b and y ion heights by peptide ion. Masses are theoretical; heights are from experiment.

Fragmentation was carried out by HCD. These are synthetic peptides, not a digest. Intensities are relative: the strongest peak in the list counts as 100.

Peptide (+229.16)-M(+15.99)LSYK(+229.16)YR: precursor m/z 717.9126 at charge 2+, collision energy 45
175.119 100 y1
338.182 13 y2
377.206 6 b1
429.755 22 y4++
529.813 6 y6++
695.440 8 y3
858.503 37 y4
945.536 27 y5
1058.620 41 y6

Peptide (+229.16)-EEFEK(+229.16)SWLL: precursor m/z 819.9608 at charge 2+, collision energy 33
245.186 2 y2
359.213 16 b1
488.255 14 b2
561.316 17 b5++
604.832 32 b6++
635.324 7 b3
697.871 82 b7++
754.414 100 b8++
764.366 12 b4
875.555 10 y5
1004.598 4 y6
1121.624 1 b5
1151.666 7 y7
1208.656 2 b6
1280.709 5 y8

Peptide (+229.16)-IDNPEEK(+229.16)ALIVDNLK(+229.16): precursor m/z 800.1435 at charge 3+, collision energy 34
343.254 29 b1
376.276 57 y1
458.281 86 b2
489.360 14 y2
572.324 29 b3
603.403 71 y3
642.864 29 b7++
678.382 57 b8++
718.430 43 y4
734.924 100 b9++
736.484 29 y9++
791.466 86 b10++
817.498 57 y5
841.000 29 b11++
898.514 57 b12++
914.053 29 y12++
930.582 29 y6
971.075 43 y13++
1028.588 14 y14++

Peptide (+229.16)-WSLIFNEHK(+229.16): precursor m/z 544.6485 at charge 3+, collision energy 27
257.171 100 y2++
321.692 25 y3++
376.276 77 y1
378.714 42 y4++
416.250 5 b1
452.248 47 y5++
503.282 7 b2
508.790 6 y6++
513.335 88 y2
565.332 3 y7++
608.848 5 y8++
616.366 45 b3
628.835 20 b8++
642.377 21 y3
729.450 66 b4
756.420 16 y4
876.518 24 b5
903.489 7 y5
990.561 11 b6
1119.604 19 b7

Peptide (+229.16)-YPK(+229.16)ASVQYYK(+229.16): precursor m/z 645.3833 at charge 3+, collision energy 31
376.276 14 y1
393.234 37 b1
424.276 6 b3++
459.794 9 b4++
503.310 20 b5++
539.339 26 y2
552.845 27 b6++
616.874 39 b7++
698.405 20 b8++
702.402 22 y3
722.932 2 y8++
771.458 100 y9++
779.937 9 b9++
830.461 22 y4
918.581 1 b4
929.529 6 y5
1005.613 2 b5
1016.561 6 y6
1087.599 5 y7
1104.682 2 b6
1232.740 2 b7
1395.804 1 b8

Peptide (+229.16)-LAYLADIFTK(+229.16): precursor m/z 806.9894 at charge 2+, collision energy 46
343.254 96 b1
376.276 30 y1
414.291 100 b2
477.323 23 y2
577.355 51 b3
624.392 15 y3
690.439 16 b4
737.476 8 y4
761.476 6 b5
852.503 3 y5
876.503 29 b6
923.540 2 y6
989.587 2 b7

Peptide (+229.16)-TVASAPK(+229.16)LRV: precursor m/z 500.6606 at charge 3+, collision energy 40
118.086 2 y1
274.187 3 y2
331.218 17 b1
387.271 5 y3
421.295 6 y5++
430.286 22 b2
456.813 2 y6++
500.329 17 y7++
501.323 100 b3
535.848 18 y8++
557.355 35 b7++
585.382 14 y9++
588.355 31 b4
613.897 18 b8++
659.393 18 b5
841.582 11 y5
912.619 4 y6
999.651 9 y7
1070.688 8 y8
1169.757 3 y9

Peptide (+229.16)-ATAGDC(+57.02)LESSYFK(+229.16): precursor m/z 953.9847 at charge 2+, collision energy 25
301.207 33 b1
376.276 48 y1
402.255 29 b2
473.292 29 b3
523.344 29 y2
530.314 10 b4
645.341 100 b5
686.407 14 y3
773.440 14 y4
805.371 10 b6
860.472 48 y5
918.455 19 b7
989.514 19 y6
1047.498 33 b8
1102.598 10 y7
1134.530 10 b9
1221.562 14 b10
1262.629 71 y8
1377.656 10 y9
1384.625 14 b11
1434.677 24 y10
1505.714 19 y11
1531.694 14 b12
1606.762 19 y12

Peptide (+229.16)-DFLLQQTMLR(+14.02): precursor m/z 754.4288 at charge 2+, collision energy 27
189.135 29 y1
345.197 100 b1
433.259 3 y3
492.266 12 b2
605.350 17 b3
662.365 8 y5
718.434 18 b4
790.424 12 y6
846.492 10 b5
903.508 14 y7
974.551 6 b6
1016.592 6 y8
1075.599 5 b7
1163.661 14 y9
1206.639 7 b8
1319.723 13 b9

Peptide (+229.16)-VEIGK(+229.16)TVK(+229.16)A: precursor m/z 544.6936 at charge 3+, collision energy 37
329.239 51 b1
447.313 29 y2
458.281 51 b2
493.326 22 b5++
502.847 9 y5++
531.358 46 y6++
543.850 21 b6++
546.381 17 y3
571.365 22 b3
587.900 58 y7++
593.384 23 b7++
628.387 6 b4
647.429 25 y4
652.421 100 y8++
985.645 3 b5
1061.708 5 y6

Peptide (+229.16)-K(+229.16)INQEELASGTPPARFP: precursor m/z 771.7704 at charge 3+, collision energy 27
536.332 33 b5++
600.853 67 b6++
657.395 67 b7++
684.383 100 y6
692.914 100 b8++
736.430 67 b9++
815.464 100 b11++
929.484 33 y9

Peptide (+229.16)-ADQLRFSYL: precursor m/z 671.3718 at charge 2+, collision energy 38
132.102 6 y1
295.165 27 y2
301.207 20 b1
382.197 2 y3
407.243 59 b5++
416.234 100 b2
480.777 6 b6++
524.293 20 b7++
529.266 1 y4
544.293 59 b3
605.825 23 b8++
685.367 7 y5
798.451 7 y6
926.509 53 y7
1041.536 12 y8

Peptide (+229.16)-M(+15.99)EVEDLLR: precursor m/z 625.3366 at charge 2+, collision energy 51
175.119 100 y1
288.203 12 y2
377.206 3 b1
401.287 52 y3
506.248 4 b2
516.314 11 y4
645.357 4 y5
744.425 4 y6
873.468 5 y7

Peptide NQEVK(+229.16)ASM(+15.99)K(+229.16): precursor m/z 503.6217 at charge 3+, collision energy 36
243.109 85 b2
305.675 6 y3++
372.151 53 b3
376.276 81 y1
450.261 12 b6++
519.823 100 y5++
523.311 44 y2
569.357 68 y6++
610.343 58 y3
633.878 69 y7++
681.380 43 y4
828.478 8 b5